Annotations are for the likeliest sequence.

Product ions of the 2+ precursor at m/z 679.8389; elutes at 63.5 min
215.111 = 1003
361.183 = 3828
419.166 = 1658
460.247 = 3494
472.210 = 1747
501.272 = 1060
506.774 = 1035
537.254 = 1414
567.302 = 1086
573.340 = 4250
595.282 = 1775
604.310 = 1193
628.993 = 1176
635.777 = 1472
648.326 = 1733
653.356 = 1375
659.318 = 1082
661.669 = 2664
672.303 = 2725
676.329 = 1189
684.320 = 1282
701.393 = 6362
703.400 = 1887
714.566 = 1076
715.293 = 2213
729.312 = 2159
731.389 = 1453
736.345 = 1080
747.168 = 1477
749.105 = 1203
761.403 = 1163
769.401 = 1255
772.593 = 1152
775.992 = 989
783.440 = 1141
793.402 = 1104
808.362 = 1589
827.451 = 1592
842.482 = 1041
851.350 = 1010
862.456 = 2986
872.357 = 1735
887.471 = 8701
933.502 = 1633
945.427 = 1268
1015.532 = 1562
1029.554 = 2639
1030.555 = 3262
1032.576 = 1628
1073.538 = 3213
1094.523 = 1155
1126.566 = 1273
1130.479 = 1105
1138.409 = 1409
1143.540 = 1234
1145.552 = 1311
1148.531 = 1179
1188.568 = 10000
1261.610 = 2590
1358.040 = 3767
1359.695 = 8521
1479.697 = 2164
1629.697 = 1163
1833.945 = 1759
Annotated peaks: {"361.183": "y3", "460.247": "y4", "573.340": "y5", "701.393": "y6", "887.471": "y7", "1073.538": "y9", "1188.568": "y10", "472.210": "b5"}
Top candidate: AVDGEWQIVGER - 0.99
Modified residues: none
Molecular formula: C59H91N17O20
Theoretical neutral mass: 1357.6626 Da
Share of listed intensity explained: 30%
Protein match: Immunoglobulin superfamily member 3 (IGSF3, O75054)
Protein positions: 519-530
Taxon: Homo sapiens
Observed mass: 1357.663 Da

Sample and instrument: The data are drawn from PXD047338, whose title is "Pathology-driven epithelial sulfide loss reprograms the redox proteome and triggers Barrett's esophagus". The sample analysed here came from Homo sapiens. Protein cleavage by trypsin. Acquisition instrument: timsTOF Pro 2.